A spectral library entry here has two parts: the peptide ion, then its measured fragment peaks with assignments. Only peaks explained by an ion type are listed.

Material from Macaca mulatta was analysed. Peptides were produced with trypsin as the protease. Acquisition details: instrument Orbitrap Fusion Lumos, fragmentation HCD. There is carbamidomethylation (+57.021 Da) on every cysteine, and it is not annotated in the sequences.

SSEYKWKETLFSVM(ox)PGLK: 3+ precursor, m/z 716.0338
1. 286.104 0.305 b3-H2O
2. 304.115 0.246 b3
3. 414.272 0.542 y4
4. 478.249 0.140 YKW internal
5. 561.306 0.169 y5
6. 660.380 0.257 y6
7. 710.032 0.163 prec-H2O+++
8. 747.410 0.806 y7
9. 781.351 0.159 b6
10. 894.475 1.000 y8
11. 1007.564 0.150 y9
12. 1008.568 0.189 y9 13C
13. 1038.508 0.204 b8
Estimated probability: 99%

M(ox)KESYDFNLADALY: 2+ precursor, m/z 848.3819
1. 157.134 0.191 LA-CO internal
2. 182.081 0.269 y1
3. 185.128 0.181 LA internal
4. 187.071 0.177 AD internal
5. 200.140 0.097 NL-CO internal
6. 228.134 0.153 NL internal
7. 258.109 0.231 ADA internal
8. 262.120 0.131 FN internal
9. 276.138 0.152 b2
10. 295.166 0.506 y2
11. 300.156 0.375 LAD internal
12. 371.195 0.136 LADA internal
13. 405.181 0.130 b3
14. 414.198 0.139 NLAD internal
15. 492.214 0.113 b4
16. 507.700 0.124 b8-NH3++
17. 516.213 0.422 b8++
18. 572.754 0.442 b9++
19. 608.276 0.126 b10++
20. 655.275 0.125 b5
21. 657.275 0.166 b11-NH3++
22. 665.786 0.507 b11++
23. 770.304 0.348 b6
24. 917.373 0.419 b7
25. 967.414 0.121 b8-CH4SO
26. 1031.414 1.000 b8
27. 1144.501 0.279 b9
28. 1215.528 0.103 b10
29. 1337.599 0.138 b12-CH4SO
30. 1401.602 0.317 b12
Estimated probability: 99%

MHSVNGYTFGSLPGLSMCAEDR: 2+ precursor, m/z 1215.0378
1. 175.119 0.141 y1
2. 241.112 0.069 a2
3. 269.107 0.520 b2
4. 290.147 0.068 y2
5. 338.129 0.117 b3-H2O
6. 356.139 0.188 b3
7. 437.196 0.101 b4-H2O
8. 569.252 0.065 b5
9. 626.272 0.075 b6
10. 650.259 0.063 y5
11. 761.339 0.069 a7
12. 771.327 0.049 b7-H2O
13. 789.337 0.105 b7
14. 868.331 0.170 y7
15. 872.373 0.058 b8-H2O
16. 890.385 0.069 b8
17. 1019.445 0.050 b9-H2O
18. 1037.455 0.069 b9
19. 1038.443 0.084 y9
20. 1118.470 0.053 y10-NH3
21. 1135.489 1.000 y10
22. 1163.504 0.055 b11-H2O
23. 1164.514 0.057 b11-H2O 13C
24. 1181.506 0.059 b11
25. 1206.029 0.054 prec-H2O++
26. 1206.536 0.110 prec-NH3++
27. 1248.575 0.144 y11
28. 1266.596 0.055 a12
29. 1276.582 0.113 b12-H2O
30. 1294.586 0.101 b12
31. 1335.605 0.127 y12
32. 1392.629 0.319 y13
33. 1539.699 0.246 y14
34. 1640.740 0.290 y15
35. 1803.821 0.076 y16
36. 1860.820 0.148 y17
37. 1974.870 0.179 y18
Estimated probability: 99%